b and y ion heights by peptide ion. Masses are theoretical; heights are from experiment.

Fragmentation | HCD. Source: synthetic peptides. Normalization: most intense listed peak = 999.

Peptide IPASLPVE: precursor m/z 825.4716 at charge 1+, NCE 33
211.144 190 b2
247.129 60 y2
282.181 110 b3
344.182 999 y3
369.213 959 b4
457.266 150 y4
482.297 440 b5
579.350 30 b6
678.419 30 b7
712.388 110 y7

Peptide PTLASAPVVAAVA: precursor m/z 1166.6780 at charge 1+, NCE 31
199.108 182 b2
312.192 467 b3
383.229 999 b4
470.261 311 b5
541.298 843 b6
626.387 454 y7
638.351 311 b7
697.424 143 y8
737.419 636 b8
836.488 402 b9
907.525 298 b10
978.562 311 b11

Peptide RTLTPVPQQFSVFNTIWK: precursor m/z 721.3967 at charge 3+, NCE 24
147.113 20 y1
285.174 30 b5^2+
333.192 80 y2
334.708 10 b6^2+
383.235 20 b7^2+
446.276 10 y3
447.264 20 b8^2+
472.288 80 b4
511.293 140 b9^2+
547.324 20 y4
571.306 30 y9^2+
584.827 140 b10^2+
628.343 50 b11^2+
635.335 20 y10^2+
661.367 50 y5
668.409 999 b6
677.878 20 b12^2+
747.891 629 y12^2+
751.412 10 b13^2+
808.435 190 y6
845.951 10 y14^2+
858.957 20 b15^2+
893.520 80 b8
907.504 80 y7
915.499 10 b16^2+
994.536 210 y8
1021.579 60 b9
1141.604 160 y9
1269.663 80 y10
1494.774 30 y12

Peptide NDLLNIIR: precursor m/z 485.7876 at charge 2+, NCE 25
175.119 110 y1
230.077 599 b2
288.203 150 y2
314.711 10 y5^2+
343.161 559 b3
371.253 30 y6^2+
401.287 120 y3
456.245 60 b4
515.330 769 y4
570.288 20 b5
628.414 999 y5
683.372 20 b6
741.498 549 y6
856.525 90 y7

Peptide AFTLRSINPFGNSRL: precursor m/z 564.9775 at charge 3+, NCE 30
132.102 110 y1
219.113 190 b2
320.160 50 b3
338.692 10 b6^2+
347.188 20 y6^2+
375.235 30 y3
395.714 709 y7^2+
452.256 50 b8^2+
452.735 40 y8^2+
489.278 90 y4
500.782 50 b9^2+
546.299 999 y5
589.346 20 b5
630.844 70 y11^2+
676.378 70 b6
687.386 150 y12^2+
693.368 330 y6
703.365 10 b13^2+
737.910 849 y13^2+
789.462 130 b7
790.421 450 y7
811.444 50 y14^2+
903.505 480 b8

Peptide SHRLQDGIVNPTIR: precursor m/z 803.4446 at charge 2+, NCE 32
175.119 310 y1
225.098 120 b2
381.199 60 b3
486.303 120 y4
560.797 40 b10^2+
691.399 50 y12^2+
699.415 40 y6
737.369 849 b6
869.520 999 y8
984.547 110 y9
1006.543 110 b9
1112.606 60 y10
1120.586 210 b10
1225.690 220 y11
1431.770 50 b13

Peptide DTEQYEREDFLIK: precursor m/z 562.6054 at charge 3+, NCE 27
147.113 80 y1
217.082 160 b2
260.197 50 y2
346.124 10 b3
373.281 10 y3
460.764 50 y7^2+
474.183 20 b4
520.349 60 y4
525.285 100 y8^2+
606.817 290 y9^2+
635.376 20 y5
670.846 480 y10^2+
735.367 999 y11^2+
785.891 50 y12^2+

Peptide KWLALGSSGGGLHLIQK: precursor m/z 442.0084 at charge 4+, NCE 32
147.113 290 y1
250.155 10 b4^2+
275.171 140 y2
315.182 20 b2
319.703 80 y5^2+
337.198 30 y10^3+
376.245 20 y6^2+
388.255 140 y3
404.756 50 y7^2+
428.266 140 b3
433.266 130 y8^2+
461.777 400 y9^2+
479.261 20 b10^2+
499.303 999 b4
501.340 120 y4
505.293 370 y10^2+
548.809 100 y11^2+
577.320 130 y12^2+
612.387 130 b5
638.398 220 y5
669.408 70 b6
751.482 20 y6
808.504 20 y7
865.525 70 y8
922.547 110 y9
1009.579 30 y10

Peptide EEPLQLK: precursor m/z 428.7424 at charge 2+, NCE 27
147.113 50 y1
259.092 90 b2
260.197 100 y2
299.700 999 y5^2+
388.255 110 y3
501.340 130 y4
598.392 749 y5

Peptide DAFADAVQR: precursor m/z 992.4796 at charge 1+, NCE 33
175.119 290 y1
187.071 20 b2
303.178 60 y2
334.140 160 b3
402.246 50 y3
405.177 90 b4
473.283 999 y4
520.204 120 b5
588.310 60 y5
591.241 200 b6
659.347 30 y6
690.309 80 b7
806.416 20 y7
877.453 679 y8